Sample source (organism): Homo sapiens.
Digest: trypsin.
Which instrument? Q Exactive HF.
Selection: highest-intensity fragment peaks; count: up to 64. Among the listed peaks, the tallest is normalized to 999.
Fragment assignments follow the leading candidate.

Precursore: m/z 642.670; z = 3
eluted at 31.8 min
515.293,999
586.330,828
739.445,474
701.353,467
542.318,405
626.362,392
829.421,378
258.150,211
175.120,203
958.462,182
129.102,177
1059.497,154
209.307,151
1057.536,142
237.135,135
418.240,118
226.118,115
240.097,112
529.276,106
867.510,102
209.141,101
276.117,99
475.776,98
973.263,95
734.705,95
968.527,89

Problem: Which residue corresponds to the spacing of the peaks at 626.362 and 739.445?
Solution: The residue matching the gap of 113.083 is leucine or isoleucine (L/I), residue mass 113.084.

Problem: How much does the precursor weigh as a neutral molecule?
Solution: 1924.988 Da, found by subtracting 1.00728 from the m/z and multiplying the difference by 3.

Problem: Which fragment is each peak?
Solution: [(175.120, "y1"), (258.150, "y5++"), (418.240, "y4"), (475.776, "b8-H2O++"), (515.293, "y5"), (586.330, "y6"), (626.362, "b5"), (701.353, "y7"), (739.445, "b6"), (829.421, "y8"), (867.510, "b7"), (958.462, "y9"), (1059.497, "y10")]

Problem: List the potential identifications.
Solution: VLREQLQTEQDAPAATR
P(correct): 99%

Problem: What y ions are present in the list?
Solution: y1, y4, y5, y6, y7, y8, y9 and y10.